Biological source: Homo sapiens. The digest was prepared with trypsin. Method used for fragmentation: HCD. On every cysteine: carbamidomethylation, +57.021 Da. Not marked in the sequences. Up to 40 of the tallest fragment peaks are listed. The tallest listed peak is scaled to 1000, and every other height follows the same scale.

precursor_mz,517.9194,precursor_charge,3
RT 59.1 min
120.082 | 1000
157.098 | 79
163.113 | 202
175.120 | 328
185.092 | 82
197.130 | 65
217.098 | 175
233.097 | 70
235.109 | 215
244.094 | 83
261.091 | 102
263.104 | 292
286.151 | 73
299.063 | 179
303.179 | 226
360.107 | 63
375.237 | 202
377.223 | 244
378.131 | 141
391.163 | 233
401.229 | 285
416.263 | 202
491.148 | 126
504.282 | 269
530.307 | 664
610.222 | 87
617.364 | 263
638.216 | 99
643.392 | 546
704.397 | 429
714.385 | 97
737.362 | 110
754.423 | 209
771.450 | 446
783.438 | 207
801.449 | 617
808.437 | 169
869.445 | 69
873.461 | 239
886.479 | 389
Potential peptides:
- MEN(deam)DFLPSLELSR [confident]
Calculated monoisotopic mass: 1550.7287 Da
Precursor error: +5.0 ppm
Explained intensity: 52%
Backbone bonds with an ion: 9 of 12
Organism: Homo sapiens
Measured neutral mass: 1550.736 Da
Order not shown by the fragments: M1-E2, N3-D4, L11-S12
Annotation:
- Imm-F, 120.082
- internal PS-CO, 157.098
- y1, 175.120
- internal PS, 185.092
- a2, 233.097
- internal DF-CO, 235.109
- b2, 261.091
- internal DF, 263.104
- internal EN(deam)D, 360.107
- y3, 375.237
- internal N(deam)DF, 378.131
- y7^2, 401.229
- b4, 491.148
- y4, 504.282
- a5, 610.222
- y5, 617.364
- b5, 638.216
- y6, 704.397
- y7-H2O, 783.438
- y7, 801.449